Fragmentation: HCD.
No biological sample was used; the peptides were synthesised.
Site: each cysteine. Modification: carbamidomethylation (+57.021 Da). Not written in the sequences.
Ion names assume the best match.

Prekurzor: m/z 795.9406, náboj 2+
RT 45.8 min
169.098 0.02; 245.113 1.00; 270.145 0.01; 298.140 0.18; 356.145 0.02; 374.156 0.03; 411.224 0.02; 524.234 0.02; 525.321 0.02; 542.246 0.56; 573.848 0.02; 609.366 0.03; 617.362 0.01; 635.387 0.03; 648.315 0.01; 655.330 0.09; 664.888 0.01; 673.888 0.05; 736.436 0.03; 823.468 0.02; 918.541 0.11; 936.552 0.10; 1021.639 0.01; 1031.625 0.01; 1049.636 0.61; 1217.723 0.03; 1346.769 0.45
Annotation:
y2: 245.113
y3: 374.156
y5: 542.246
y6: 655.330
b6: 635.387
b7: 736.436
b8: 823.468
b9: 936.552
b10: 1049.636
b10++: 525.321
b11++: 573.848
b12: 1217.723
b12++: 609.366
b13: 1346.769
b13++: 673.888
y3-H2O: 356.145
y5-H2O: 524.234
b9-H2O: 918.541
b10-H2O: 1031.625
b13-H2O++: 664.888
a10: 1021.639
int PA: 169.098
int PAE: 298.140
int LPAE: 411.224
Possible peptides:
1. ALLHTVTSILPAEPE | 99%
Mods: none
Elemental formula: C72H119N17O23
Theoretical neutral mass: 1589.8665 Da
Backbone bonds with an ion: 8 of 14